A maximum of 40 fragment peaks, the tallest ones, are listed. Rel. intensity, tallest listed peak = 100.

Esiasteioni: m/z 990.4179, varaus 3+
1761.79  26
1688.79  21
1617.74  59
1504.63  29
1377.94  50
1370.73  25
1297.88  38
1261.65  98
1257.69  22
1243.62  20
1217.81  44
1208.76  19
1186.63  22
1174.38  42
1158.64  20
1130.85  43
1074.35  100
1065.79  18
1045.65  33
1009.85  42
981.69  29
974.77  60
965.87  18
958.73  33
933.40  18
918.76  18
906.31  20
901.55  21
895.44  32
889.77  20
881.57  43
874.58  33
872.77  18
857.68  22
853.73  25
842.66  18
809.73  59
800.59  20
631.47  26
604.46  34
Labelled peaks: 604.46 y5; 1261.65 y10; 631.47 y10^2; 1617.74 y13; 809.73 y13^2; 1761.79 y15; 881.57 y15^2; 974.77 y16^2; 1009.85 y17^2; 1045.65 y18^2; 1074.35 y19^2; 1130.85 y20^2; 1174.38 y21^2; 1217.81 y22^2; 1297.88 y23^2; 1377.94 y24^2; 918.76 y24^3; 1243.62 y10-H2O; 800.59 y13-H2O^2; 933.40 b9-H2O; 872.77 y15-H2O^2 or y15-NH3^2; 965.87 y16-H2O^2 or y16-NH3^2; 1208.76 y22-H2O^2 or b11
Suggested sequence: SQC[+57.0215]C[+57.0215]SSLGAAWGSPC[+57.0215]VPC[+57.0215]ERDPIC[+57.0215]SK - 99%
Share of listed intensity explained: 69% | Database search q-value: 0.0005 | Source protein: Fibrillin-1 isoform X1 (FBN1, A0ABM5EYF8) | Species: Pogona vitticeps | Residues whose order the peaks leave open: S1-Q2, G12-S13, P14-V16, P17-D21, P22-K26

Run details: Organism: Pogona vitticeps. For digestion, trypsin was used. Acquisition was done on Orbitrap Fusion Lumos. Fragment masses are of low resolution, good to about 0.5 m/z.